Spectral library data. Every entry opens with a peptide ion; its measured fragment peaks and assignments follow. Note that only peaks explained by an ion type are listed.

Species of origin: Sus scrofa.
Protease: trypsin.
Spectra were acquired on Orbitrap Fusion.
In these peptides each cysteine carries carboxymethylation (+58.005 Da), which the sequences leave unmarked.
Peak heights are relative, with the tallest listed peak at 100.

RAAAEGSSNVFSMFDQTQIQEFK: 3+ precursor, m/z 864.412
294.180 34 y2
405.211 17 y3-H2O
413.693 12 b9-H2O++
422.698 12 b9++
423.220 29 y3
472.232 53 b10++
499.259 15 b5
533.271 13 y4-H2O
534.258 19 y4-NH3
551.281 43 y4
580.280 19 b12-H2O++
589.284 13 b12++
643.315 18 b7
664.367 38 y5
730.346 14 b8
792.426 29 y6
844.391 95 b9
893.471 52 y7
915.463 24 a10
943.458 100 b10
1004.503 22 y8-NH3
1021.523 31 y8
1062.531 11 a11
1090.528 61 b11
1136.557 79 y9
1159.546 35 b12-H2O
1177.559 34 b12
1283.627 65 y10
1308.599 38 b13
1414.661 24 y11
1455.663 14 b14
1456.670 15 b14 13C
1501.704 29 y12
1648.770 12 y13
1649.767 14 y13 13C
Estimated probability: 99%

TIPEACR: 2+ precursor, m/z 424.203
102.055 9 imm. E
175.119 21 y1
187.144 100 a2
215.139 13 b2
317.137 79 y5++
407.169 20 y3
536.212 29 y4
633.264 71 y5
Estimated probability: 90%